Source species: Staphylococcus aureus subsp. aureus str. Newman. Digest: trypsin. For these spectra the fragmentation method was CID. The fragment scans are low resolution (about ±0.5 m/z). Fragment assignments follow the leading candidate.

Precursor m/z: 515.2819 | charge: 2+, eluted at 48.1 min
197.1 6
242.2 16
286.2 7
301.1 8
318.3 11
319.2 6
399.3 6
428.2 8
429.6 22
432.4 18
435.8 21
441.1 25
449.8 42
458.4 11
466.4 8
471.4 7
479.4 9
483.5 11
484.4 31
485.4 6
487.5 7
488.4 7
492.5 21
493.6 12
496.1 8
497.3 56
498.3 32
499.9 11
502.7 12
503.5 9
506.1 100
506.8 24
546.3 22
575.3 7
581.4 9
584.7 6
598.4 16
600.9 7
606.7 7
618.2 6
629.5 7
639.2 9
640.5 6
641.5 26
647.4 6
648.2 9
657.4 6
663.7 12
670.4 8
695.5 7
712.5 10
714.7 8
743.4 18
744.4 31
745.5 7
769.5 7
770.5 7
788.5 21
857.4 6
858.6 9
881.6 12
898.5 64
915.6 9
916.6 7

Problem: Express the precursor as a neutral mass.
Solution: Result 1028.549 Da; calc: (m/z − 1.00728) × 2.

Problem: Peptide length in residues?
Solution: 9 residues.

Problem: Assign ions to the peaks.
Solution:
- 318.3: y3
- 432.4: y4
- 546.3: y5
- 788.5: y7
- 242.2: b2
- 484.4: b4
- 598.4: b5
- 712.5: b6
- 769.5: b7
- 898.5: b8
- 466.4: b4-H2O
- 581.4: b5-NH3
- 695.5: b6-NH3
- 881.6: b8-NH3
- 449.8: b8++ or y8-H2O++
- 506.1: precursor-H2O++
- 485.4: b4 M+1

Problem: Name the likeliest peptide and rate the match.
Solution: LKELNNGEL
Probability: 99%
Alternatives: none found

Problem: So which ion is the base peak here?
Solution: Peak m/z 506.1 -> precursor-H2O++: the whole peptide after loss of water.

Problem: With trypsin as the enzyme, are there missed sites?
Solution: Yes, 1; the enzyme did not cut after K2.